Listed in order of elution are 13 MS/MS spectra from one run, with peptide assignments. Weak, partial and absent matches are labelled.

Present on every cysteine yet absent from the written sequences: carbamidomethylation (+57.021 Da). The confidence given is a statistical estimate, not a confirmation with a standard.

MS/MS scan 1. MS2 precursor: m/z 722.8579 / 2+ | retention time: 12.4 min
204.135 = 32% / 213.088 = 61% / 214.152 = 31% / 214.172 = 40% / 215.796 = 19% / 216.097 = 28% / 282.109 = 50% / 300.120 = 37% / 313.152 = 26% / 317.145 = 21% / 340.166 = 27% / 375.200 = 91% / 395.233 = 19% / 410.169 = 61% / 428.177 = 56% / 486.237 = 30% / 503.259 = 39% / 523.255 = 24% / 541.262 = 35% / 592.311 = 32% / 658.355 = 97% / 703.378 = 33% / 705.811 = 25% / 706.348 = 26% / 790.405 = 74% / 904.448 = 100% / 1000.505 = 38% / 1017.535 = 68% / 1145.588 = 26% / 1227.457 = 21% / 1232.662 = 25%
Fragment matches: 204.135 y2+ +GK; 375.200 y4+ +GN; 503.259 y5+ +Q; 703.378 y6+ +K(+72.02); 790.405 y7+ +S; 904.448 y8+ +N; 1017.535 y9+ +L; 1145.588 y10+ +Q; 213.088 b2+ +DP; 300.120 b3+ +S; 428.177 b4+ +Q; 541.262 b5+ +L; 486.237 y5-NH3+; 1000.505 y9-NH3+; 282.109 b3-H2O+; 410.169 b4-H2O+; 523.255 b5-H2O+; 216.097 int SQ; 313.152 int PSQ
Peptide: DPSQLNSK(+72.02)QGNGK, 0.90

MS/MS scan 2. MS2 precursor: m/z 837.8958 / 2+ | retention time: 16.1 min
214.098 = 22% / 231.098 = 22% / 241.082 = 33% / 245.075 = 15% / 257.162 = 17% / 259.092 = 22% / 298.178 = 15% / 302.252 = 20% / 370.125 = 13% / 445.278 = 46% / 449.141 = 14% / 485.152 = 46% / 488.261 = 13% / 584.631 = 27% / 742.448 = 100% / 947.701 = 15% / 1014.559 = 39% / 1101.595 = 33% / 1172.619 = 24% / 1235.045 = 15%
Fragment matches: 445.278 y4+; 742.448 y6+ +PK(+72.02); 1014.559 y9+ +GSQ; 1101.595 y10+ +S; 1172.619 y11+ +A; 259.092 b2+ +EE; 257.162 y2-H2O+; 241.082 b2-H2O+; 370.125 b3-H2O+; 485.152 b4-H2O+; 231.098 a2+; 245.075 int ED; 298.178 int PK(+72.02)
Peptide: EEEDASGSQPK(+72.02)GLQK, 0.40

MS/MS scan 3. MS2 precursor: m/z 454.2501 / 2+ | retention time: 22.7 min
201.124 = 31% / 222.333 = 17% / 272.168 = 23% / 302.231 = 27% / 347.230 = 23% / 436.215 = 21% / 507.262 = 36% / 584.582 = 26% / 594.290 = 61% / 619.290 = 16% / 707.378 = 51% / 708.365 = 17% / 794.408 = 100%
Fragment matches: 347.230 y2+ +K(+72.02)K; 507.262 y3+ +C; 594.290 y4+ +S; 707.378 y5+ +L; 794.408 y6+ +S; 201.124 b2+ +IS
Peptide: ISLSCK(+72.02)K, 0.50 or LSLSCK(+72.02)K, 0.30 or ISLSCKK(+72.02), 0.05

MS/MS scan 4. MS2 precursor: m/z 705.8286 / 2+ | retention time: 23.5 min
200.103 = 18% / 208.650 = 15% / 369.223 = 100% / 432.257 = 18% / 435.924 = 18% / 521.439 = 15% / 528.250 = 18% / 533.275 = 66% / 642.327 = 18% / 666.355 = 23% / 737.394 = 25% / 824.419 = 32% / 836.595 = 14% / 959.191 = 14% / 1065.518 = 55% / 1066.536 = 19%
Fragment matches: 432.257 y3+ +GK(+72.02)R; 666.355 y5+ +SF; 737.394 y6+ +A; 824.419 y7+ +S; 1065.518 y10+ +PGS; 533.275 y10++
Peptide: ESEPGSSASFGK(+72.02)R, 0.40

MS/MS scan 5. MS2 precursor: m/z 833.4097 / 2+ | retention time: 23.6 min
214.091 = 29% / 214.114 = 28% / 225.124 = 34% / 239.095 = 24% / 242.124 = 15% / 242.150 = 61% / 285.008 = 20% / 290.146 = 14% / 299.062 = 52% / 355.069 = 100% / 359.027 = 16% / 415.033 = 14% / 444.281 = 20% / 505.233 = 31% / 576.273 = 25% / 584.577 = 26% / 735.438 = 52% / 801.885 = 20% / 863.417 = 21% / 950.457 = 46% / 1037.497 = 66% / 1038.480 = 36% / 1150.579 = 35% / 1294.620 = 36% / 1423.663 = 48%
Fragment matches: 290.146 y2+ +DR; 505.233 y4+ +SQ; 576.273 y5+ +A; 863.417 y7+ +SK(+72.02); 950.457 y8+ +S; 1037.497 y9+ +S; 1150.579 y10+ +L; 1294.620 y12+ +GS; 1423.663 y13+ +E; 242.150 b2+ +LQ; 225.124 b2-NH3+
Peptide: LQEGSLSSSK(+72.02)ASQDR picked at isotope +1, 0.90

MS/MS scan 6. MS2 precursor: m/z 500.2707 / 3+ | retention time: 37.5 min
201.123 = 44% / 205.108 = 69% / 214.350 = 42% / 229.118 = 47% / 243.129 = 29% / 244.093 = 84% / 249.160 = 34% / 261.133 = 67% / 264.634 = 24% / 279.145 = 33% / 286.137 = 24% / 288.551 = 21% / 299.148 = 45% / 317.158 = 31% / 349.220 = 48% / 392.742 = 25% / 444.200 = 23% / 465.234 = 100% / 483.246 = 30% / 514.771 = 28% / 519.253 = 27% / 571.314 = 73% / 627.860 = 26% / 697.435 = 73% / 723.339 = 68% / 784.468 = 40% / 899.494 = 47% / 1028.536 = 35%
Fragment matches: 697.435 y5+; 349.220 y5++; 784.468 y6+ +S; 899.494 y7+ +D; 1028.536 y8+ +E; 514.771 y8++; 571.314 y9++ +L; 627.860 y10++ +L; 244.093 b3+ +AGD
Peptide: AGDLLEDSPK(+72.02)RPK picked at isotope +1, 0.75

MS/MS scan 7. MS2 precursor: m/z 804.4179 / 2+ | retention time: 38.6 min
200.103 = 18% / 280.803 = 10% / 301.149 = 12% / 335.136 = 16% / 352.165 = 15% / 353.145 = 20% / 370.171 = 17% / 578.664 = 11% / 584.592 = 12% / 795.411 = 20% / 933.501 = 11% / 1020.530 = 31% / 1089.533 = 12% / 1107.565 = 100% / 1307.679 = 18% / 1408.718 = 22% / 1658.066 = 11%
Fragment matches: 933.501 y7+; 1020.530 y8+ +S; 1107.565 y9+ +S; 1307.679 y11+ +SI; 1408.718 y12+ +T; 200.103 b2+ +QA; 301.149 b3+ +T; 370.171 b4-H2O+; 795.411 prec-H2O++
Peptide: QATSISSETK(+72.02)NTLR, 0.40

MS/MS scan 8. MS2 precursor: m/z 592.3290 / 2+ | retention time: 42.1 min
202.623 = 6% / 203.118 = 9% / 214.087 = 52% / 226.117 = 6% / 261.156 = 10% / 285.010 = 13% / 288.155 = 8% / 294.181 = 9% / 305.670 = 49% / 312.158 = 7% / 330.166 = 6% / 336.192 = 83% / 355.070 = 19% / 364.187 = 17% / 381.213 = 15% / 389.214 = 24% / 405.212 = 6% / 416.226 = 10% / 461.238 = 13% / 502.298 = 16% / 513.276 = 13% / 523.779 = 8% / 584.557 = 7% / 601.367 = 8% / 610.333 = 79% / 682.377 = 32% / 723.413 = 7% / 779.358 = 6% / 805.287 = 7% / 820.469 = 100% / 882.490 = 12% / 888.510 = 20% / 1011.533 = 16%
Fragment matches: 416.226 y4+; 513.276 y5+ +P; 610.333 y6+ +P; 305.670 y6++; 723.413 y7+ +L; 820.469 y8+ +P; 364.187 b2+ +K(+72.02)Y; 461.238 b3+ +P; 336.192 b5++ +LP
Peptide: K(+72.02)YPLPPPSGR, 0.75

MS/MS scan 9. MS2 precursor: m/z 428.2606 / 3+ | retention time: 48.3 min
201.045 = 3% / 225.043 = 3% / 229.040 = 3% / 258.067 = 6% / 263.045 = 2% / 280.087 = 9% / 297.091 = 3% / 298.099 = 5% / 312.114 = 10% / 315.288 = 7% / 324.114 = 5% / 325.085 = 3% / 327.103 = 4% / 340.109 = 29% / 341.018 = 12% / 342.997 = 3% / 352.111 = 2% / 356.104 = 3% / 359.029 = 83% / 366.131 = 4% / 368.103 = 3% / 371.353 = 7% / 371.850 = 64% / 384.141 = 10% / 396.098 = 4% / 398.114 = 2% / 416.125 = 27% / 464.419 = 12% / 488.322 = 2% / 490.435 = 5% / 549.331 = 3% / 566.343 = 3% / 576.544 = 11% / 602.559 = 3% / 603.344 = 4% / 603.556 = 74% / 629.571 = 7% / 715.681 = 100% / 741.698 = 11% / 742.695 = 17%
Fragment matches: 488.322 y3+ +LK(+72.02)R; 603.344 y4+ +D; 549.331 y8++; 566.343 b5+
Peptide: AIRPQIDLK(+72.02)R picked at isotope +1, 0.40

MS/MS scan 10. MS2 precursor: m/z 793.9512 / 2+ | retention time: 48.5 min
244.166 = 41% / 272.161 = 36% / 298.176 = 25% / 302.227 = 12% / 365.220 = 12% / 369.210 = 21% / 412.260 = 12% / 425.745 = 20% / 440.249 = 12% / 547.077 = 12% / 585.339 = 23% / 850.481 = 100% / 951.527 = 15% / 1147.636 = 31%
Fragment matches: 585.339 y5+; 850.481 y8+ +PPA; 425.745 y8++; 951.527 y9+ +T; 1147.636 y11+ +PV; 272.161 b2+ +K(+72.02)A; 369.210 b3+ +P; 440.249 b4+ +A; 244.166 a2+; 298.176 int PVT; 365.220 int PAPV
Peptide: K(+72.02)APAPVTPPAPVQNK, 0.40

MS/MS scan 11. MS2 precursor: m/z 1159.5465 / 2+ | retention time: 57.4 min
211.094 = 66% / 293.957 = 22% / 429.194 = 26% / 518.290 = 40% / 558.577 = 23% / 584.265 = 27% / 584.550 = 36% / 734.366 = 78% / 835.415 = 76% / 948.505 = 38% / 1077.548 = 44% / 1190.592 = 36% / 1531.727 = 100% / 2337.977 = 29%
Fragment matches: 518.290 y4+; 734.366 y6+ +SE; 835.415 y7+ +T; 948.505 y8+ +I; 1077.548 y9+ +E; 1531.727 y13+; 429.194 b4+
Peptide: AIEDEGGNPDEIEITSEGNK(+72.02)K picked at isotope +1, 0.35

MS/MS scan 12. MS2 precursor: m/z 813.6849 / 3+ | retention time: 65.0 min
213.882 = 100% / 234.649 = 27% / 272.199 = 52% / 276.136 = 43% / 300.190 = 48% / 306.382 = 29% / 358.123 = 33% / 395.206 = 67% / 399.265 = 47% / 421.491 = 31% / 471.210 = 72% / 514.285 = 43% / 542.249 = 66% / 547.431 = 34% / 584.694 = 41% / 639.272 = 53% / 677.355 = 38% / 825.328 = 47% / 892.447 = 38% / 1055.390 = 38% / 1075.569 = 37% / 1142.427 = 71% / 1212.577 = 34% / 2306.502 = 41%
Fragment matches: 395.206 y3+ +YGR; 639.272 y5+ +ED; 825.328 y7+ +AD; 1055.390 y9+ +DD; 1142.427 y10+ +S; 300.190 b2+ +K(+72.02)V; 399.265 b3+ +V; 514.285 b4+ +D; 677.355 b5+ +Y; 892.447 b7+ +SQ; 272.199 a2+; 276.136 int QF
Peptide: K(+72.02)VVDYSQFQESDDADEDYGR picked at isotope +1, 0.90

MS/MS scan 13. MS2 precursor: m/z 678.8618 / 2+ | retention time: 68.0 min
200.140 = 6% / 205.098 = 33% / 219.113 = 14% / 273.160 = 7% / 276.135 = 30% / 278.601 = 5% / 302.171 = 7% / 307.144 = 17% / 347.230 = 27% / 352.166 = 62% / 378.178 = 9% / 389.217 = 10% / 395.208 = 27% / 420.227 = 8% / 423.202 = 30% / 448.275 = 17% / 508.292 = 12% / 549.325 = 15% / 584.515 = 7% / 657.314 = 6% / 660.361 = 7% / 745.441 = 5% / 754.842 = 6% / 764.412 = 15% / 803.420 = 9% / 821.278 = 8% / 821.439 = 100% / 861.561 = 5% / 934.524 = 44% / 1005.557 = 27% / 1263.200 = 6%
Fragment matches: 347.230 y2+ +K(+72.02)K; 448.275 y3+ +T; 549.325 y4+ +T; 764.412 y6+ +SQ; 821.439 y7+ +G; 934.524 y8+ +I; 1005.557 y9+ +A; 205.098 b2+ +FG; 352.166 b3+ +F; 423.202 b4+ +A; 660.361 y5-NH3+; 803.420 y7-H2O+; 395.208 a4+; 219.113 int FA; 276.135 int GFA; 302.171 int TK(+72.02); 389.217 int GFAI
Peptide: FGFAIGSQTTK(+72.02)K, 0.75

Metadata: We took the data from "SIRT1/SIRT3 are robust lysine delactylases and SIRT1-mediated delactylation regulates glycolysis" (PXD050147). Biological source: Homo sapiens. The sample: strain: HepG2; material: cells; health: hepatoblastoma; genotype: SIRT1 knockout; extract: lysine lactylation peptide enrichment (pan anti-Kla). The proteins underwent trypsin digestion. Fragmentation: HCD; instrument: Q Exactive HF.